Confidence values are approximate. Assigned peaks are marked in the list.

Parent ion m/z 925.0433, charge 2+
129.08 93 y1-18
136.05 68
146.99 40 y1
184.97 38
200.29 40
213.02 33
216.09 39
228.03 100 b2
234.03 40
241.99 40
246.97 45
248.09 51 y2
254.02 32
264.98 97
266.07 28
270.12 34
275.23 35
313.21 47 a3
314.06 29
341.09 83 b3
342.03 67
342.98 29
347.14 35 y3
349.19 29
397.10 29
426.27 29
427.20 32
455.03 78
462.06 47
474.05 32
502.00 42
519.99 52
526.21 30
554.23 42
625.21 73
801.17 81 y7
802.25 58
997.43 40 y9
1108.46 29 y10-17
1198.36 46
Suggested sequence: VKLALQAQPVPDELVTK
Match probability: 0.90
Elemental formula: C84H145N21O25; Calculated mass: 1848.0720 Da; Mass error: -0.0 ppm; Share of listed intensity explained: 31%; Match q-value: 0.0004; Residues whose order the peaks leave open: V1-K2, A4-Q8, P9-V10, P11-L14

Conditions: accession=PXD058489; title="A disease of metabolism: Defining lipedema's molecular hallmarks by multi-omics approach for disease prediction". Sample species: Homo sapiens. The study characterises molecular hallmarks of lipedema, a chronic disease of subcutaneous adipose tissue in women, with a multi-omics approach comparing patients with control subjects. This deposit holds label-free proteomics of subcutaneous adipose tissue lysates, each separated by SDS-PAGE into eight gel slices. Sample details: run type: fraction series; material: subcutaneous adipose tissue; fraction: gel slice 1. The proteins were cleaved with trypsin. The spectra were recorded on Orbitrap Fusion Lumos. Expect fragment mass errors of up to 0.5 m/z.